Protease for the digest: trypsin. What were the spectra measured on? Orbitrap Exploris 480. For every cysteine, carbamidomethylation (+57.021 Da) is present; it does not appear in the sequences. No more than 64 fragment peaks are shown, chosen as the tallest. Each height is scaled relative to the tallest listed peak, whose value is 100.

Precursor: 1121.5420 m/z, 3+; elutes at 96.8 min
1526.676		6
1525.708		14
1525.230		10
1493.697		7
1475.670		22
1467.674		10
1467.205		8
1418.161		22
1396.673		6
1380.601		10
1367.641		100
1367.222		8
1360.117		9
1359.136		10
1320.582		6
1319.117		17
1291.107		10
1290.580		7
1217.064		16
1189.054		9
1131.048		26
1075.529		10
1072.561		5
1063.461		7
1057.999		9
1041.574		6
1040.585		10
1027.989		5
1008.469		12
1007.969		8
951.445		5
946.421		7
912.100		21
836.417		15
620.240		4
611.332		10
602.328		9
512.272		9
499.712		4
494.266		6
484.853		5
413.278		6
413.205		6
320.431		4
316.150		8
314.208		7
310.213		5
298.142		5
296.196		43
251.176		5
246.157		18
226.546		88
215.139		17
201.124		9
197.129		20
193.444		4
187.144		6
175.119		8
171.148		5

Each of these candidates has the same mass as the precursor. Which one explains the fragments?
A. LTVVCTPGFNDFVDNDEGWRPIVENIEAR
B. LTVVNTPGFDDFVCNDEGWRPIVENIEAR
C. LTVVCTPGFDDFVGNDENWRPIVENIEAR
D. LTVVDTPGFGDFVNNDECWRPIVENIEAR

The answer is D.

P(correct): 0.99
Fragment matches:
ion	m/z
y23^2	1367.641
b3-H2O	296.196
y18^2	1131.048
y24^2	1418.161
y25^2	1475.670
b2-H2O	197.129
y2	246.157
y22^2	1319.117
b2	215.139
y20^2	1217.064
y13^2	836.417
y16^2 13C	1008.469
y9	1040.585
y23-NH3^2	1359.136
y26^2	1525.230
b6-H2O	611.332
y9-NH3^2	512.272
int TV	201.124
y5	602.328
y16^2	1007.969
int VDT	316.150
y1	175.119
y21^2	1290.580
b3	314.208
a2	187.144
b4	413.278
int VDTP	413.205
int VDT-H2O	298.142
int PIV	310.213